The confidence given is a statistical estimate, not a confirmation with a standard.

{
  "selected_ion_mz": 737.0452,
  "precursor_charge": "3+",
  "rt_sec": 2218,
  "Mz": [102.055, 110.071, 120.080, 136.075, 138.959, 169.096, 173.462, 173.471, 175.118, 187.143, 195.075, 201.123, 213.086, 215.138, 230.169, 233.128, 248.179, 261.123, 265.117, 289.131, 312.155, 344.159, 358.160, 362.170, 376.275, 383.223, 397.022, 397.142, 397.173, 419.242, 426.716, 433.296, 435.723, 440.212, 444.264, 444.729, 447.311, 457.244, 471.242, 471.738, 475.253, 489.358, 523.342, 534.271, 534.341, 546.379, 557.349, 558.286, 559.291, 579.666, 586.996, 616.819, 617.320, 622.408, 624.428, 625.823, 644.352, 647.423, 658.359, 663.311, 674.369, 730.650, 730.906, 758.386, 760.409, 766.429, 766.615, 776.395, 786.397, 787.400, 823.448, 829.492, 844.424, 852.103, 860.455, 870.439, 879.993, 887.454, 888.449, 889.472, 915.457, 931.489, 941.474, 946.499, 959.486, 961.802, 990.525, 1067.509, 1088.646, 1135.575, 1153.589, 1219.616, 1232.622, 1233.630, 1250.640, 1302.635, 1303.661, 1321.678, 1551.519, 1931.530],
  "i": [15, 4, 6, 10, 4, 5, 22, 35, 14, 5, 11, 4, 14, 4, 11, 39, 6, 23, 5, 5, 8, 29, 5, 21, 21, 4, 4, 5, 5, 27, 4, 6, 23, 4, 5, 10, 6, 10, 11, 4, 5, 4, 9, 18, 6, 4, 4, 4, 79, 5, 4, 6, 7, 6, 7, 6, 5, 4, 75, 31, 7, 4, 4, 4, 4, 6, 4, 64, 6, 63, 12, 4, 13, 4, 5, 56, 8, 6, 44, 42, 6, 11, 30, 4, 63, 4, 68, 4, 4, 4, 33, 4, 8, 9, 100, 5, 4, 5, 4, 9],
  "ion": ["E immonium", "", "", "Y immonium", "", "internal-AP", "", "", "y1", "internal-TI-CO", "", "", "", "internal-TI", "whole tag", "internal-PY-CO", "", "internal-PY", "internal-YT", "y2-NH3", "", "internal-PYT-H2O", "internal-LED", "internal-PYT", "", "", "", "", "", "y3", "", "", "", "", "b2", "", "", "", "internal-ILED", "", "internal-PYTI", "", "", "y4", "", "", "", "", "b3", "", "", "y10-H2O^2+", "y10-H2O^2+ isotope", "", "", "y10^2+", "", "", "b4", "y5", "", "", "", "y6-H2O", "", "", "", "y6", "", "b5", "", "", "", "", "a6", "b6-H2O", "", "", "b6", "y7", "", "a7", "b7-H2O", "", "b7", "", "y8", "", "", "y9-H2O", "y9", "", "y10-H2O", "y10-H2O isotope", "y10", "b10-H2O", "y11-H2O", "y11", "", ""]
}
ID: [TMT6plex]-DVDVETAPYTILEDLMR [0.99]
PTMs: a TMT 6/10/11-plex tag on the N-terminus
Molecular formula: C94[13C]4H158N21[15N]O33S
Precursor mass error: -2.2 ppm
Explained intensity: 73%
Bonds covered: 14 of 16
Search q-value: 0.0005
From protein: Mannan polymerase II complex ANP1 subunit-like protein (CTHT_0033960, G0S628)
Protein positions: 367-383
Measured neutral mass: 2208.114 Da

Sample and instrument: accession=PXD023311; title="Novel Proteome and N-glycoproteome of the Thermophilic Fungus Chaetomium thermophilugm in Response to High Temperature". Taxonomy: Thermochaetoides thermophila. Sample conditions: strain: CGMCC 3.17990; material: mycelium; medium: CCM medium; time: 3 days growth; temperature: 30, 50 and 55 °C mixed in one TMT set; fraction: 11. Proteins were digested with trypsin. Instrument and fragmentation method: Q Exactive Plus, HCD.